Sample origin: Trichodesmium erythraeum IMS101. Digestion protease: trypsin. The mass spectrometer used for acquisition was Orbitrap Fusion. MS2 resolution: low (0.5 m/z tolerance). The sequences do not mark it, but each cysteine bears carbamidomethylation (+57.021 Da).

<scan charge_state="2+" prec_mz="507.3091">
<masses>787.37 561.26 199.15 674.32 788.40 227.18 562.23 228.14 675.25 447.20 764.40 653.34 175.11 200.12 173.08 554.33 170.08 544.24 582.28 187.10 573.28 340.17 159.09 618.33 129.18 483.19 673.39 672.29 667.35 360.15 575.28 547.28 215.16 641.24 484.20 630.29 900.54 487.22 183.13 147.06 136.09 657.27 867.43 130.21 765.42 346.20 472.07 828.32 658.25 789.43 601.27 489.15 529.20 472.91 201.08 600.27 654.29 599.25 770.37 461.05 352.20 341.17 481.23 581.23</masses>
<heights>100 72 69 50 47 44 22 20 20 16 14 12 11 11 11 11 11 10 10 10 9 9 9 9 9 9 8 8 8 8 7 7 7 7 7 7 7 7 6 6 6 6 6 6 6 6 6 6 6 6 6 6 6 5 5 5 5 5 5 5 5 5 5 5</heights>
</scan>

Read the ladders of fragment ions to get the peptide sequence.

Converting the precursor at m/z 507.3091 (2+) to neutral mass gives 1012.604 Da.

Starting from water plus a proton (19.018), the y series reads from the C-terminus:
y1 175.11: +156.09 = R
y3 360.15: +185.04 = a mass that would fit A + N, or G + K/Q
y4 447.20: +87.05 = S
y5 561.26: +114.06 = N
y6 674.32: +113.06 = L/I
y7 787.37: +113.05 = L/I
y8 900.54: +113.17 = L/I
From the last y ion to the whole peptide (MH+): 113.07 = L/I

The b series is read from the N-terminus and starts from a proton (1.007):
b2 227.18: +226.17 = a mass that would fit E + P, or L/I + L/I
b3 340.17: +112.99 = L/I

The steps fix LLLLNS<gap 185.04>R, where a mass stands for residues that they leave open. I and L are not distinguished.

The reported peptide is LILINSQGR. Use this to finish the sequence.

185.04 Da is QG, whose residues add up to 185.080.
The whole peptide comes to 1012.603 Da, against 1012.604 measured.

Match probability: 99%
Ions assigned:
y1 175.11
a2 199.15
b2 227.18
b3 340.17
y3 360.15
y4 447.20
y5-NH3 544.24
y5 561.26
y5 isotope 562.23
y6-NH3 657.27
y6 674.32
y6 isotope 675.25
b7-H2O 764.40
y7-NH3 770.37
y7 787.37
y7 isotope 788.40
y8 900.54